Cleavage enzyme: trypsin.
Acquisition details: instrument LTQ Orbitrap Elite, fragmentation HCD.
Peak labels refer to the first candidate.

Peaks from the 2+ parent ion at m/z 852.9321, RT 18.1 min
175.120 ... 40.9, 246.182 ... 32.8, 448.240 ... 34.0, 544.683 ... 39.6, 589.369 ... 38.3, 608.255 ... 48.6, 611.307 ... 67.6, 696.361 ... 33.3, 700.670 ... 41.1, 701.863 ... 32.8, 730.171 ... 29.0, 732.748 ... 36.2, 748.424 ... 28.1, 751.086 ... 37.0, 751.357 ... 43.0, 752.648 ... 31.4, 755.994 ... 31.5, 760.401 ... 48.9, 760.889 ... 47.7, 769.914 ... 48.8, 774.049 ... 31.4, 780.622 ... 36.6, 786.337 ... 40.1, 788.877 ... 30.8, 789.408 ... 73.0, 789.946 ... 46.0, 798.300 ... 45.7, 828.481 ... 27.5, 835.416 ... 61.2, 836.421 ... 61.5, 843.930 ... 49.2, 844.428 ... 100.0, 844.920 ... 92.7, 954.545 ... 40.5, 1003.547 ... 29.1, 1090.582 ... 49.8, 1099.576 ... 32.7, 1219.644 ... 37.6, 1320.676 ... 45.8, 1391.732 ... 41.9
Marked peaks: {"y(1) +R": 175.120, "y(5)": 589.369, "y(9)": 1003.547, "y(10) +S": 1090.582, "y(11) +E": 1219.644, "y(12) +T": 1320.676, "y(13) +A": 1391.732, "y(13)^2": 696.361, "y(15)^2 +GA": 760.401, "parent-H2O^2": 843.930, "parent-NH3^2": 844.428}
Top candidate: GQGAATESGNKDTSLIR
Reliability: confident
PTMs: none; Formula: C68H117N23O28; Monoisotopic mass: 1703.8438 Da; Precursor error: +3.4 ppm; Cleavages seen: 8 of 16; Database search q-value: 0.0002; Precursor neutral mass: 1703.850 Da; Residues the ladder does not order: G1-Q2, G3-A4, G9-D12, T13-I16